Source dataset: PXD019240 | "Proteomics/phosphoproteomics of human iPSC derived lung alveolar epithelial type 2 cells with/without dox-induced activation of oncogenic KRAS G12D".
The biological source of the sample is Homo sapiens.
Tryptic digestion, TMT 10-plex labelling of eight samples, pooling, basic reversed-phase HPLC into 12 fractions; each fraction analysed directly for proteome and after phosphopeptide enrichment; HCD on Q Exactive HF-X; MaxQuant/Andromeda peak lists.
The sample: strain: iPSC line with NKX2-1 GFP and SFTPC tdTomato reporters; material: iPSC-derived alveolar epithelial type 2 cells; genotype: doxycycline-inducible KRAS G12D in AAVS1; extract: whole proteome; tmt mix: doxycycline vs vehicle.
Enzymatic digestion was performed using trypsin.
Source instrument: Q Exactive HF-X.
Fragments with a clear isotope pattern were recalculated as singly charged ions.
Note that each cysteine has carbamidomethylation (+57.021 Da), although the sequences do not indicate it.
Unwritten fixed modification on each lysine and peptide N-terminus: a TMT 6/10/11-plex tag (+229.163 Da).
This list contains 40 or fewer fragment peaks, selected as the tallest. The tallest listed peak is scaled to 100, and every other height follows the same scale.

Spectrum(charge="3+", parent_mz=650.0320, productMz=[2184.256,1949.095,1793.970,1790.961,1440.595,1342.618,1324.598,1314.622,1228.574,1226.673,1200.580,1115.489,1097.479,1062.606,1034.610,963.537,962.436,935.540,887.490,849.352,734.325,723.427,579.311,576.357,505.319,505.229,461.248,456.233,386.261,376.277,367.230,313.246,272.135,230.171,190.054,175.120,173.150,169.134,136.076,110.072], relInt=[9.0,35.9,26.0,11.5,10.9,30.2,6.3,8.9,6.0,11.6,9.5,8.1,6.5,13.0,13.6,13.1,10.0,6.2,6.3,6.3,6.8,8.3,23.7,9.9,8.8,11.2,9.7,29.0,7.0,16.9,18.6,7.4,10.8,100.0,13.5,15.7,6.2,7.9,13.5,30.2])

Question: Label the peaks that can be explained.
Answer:
136.076 imm(Y)
230.171 cleaved tag
376.277 y(1)
505.229 b(2)
505.319 y(2)
576.357 y(3)
723.427 y(4)
935.540 a(4)
963.537 b(4)
1034.610 a(5)
1062.606 b(5)

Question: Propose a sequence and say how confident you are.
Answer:
#1 CDKTVYFAEK, probability 0.99

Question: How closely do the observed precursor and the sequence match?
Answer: The error is -0.1 ppm relative to the theoretical m/z of 650.0321.

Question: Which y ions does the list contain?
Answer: y1, y2, y3 and y4.

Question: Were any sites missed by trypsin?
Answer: 1 in total, after K3.

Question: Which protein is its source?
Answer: Cysteine-rich protein 2 (CRIP2, P52943), residues 8 to 17.